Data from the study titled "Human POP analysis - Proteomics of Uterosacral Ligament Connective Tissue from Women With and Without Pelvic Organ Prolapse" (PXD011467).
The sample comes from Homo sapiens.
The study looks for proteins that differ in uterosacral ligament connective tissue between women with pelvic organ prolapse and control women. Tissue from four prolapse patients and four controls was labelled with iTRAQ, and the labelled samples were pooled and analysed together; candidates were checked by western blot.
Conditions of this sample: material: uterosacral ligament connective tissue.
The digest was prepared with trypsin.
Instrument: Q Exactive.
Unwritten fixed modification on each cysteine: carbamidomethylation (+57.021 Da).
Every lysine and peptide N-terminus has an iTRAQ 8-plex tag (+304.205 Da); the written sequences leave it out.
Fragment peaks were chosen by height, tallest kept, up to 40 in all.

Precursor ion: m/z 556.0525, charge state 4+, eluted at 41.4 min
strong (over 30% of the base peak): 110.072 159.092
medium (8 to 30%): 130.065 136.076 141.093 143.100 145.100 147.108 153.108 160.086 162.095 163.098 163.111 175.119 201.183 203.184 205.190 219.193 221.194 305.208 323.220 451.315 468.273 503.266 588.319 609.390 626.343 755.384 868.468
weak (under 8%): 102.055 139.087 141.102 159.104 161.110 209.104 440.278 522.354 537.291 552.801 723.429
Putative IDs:
* YSAELHVAHWNSAK - 99%
PTMs: only the fixed ones
Elemental formula: C87[13C]14H153N27[15N]2O27
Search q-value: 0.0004
Species: Homo sapiens
Neutral mass: 2220.181 Da
Order not shown by the fragments: S2-A3, H9-W10
Ions assigned:
| m/z | ion |
|---|---|
| 102.055 | Imm-E |
| 110.072 | Imm-H |
| 136.076 | Imm-Y |
| 159.092 | Imm-W |
| 209.104 | int(AH) |
| 440.278 | a(1) |
| 451.315 | y(1) |
| 468.273 | b(1) |
| 503.266 | b(6)^2 |
| 522.354 | y(2) |
| 537.291 | b(2)-H2O |
| 552.801 | b(7)^2 |
| 588.319 | b(8)^2 |
| 609.390 | y(3) |
| 626.343 | b(3) |
| 723.429 | y(4) |
| 755.384 | b(4) |
| 868.468 | b(5) |